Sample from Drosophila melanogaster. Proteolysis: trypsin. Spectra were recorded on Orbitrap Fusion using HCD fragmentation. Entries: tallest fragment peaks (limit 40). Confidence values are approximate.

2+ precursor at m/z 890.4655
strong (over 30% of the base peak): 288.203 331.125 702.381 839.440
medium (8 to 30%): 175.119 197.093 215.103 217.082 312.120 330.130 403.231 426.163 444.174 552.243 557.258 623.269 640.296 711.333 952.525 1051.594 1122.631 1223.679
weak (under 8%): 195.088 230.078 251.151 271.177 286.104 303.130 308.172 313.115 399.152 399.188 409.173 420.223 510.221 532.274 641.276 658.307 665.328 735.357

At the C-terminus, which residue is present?
It is arginine (R).

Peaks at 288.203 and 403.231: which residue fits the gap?
The spacing of 115.028 matches aspartate (D), whose residue mass is 115.027.

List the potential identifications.
(+42.01)-ATDNLTAVLHGIEDLR
ID confidence: confident

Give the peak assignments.
y1 (175.119), y2 (288.203), y3 (403.231), y4 (532.274), y6 (702.381), y7 (839.440), y8 (952.525), y9 (1051.594), y10 (1122.631), y11 (1223.679), b2 (215.103), b3 (330.130), b4 (444.174), b5 (557.258), b6 (658.307), y2-NH3 (271.177), b2-H2O (197.093), b3-H2O (312.120), b4-H2O (426.163), b6-H2O (640.296), b6-NH3 (641.276), b7-H2O (711.333), int(HG) (195.088), int(TD) (217.082), int(DN) (230.078), int(LH) (251.151), int(LHG) (308.172), int(TDN-H2O) (313.115), int(TDN) (331.125)

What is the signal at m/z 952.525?
For m/z 952.525, the assignment is y8: the last 8 residues (LHGIEDLR), charge 1+.

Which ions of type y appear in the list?
y1, y2, y3, y4, y6, y7, y8, y9, y10 and y11.

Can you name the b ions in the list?
b2, b3, b4, b5 and b6.

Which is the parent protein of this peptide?
Sorbitol dehydrogenase (Sord2, O96299), residues 2 to 17.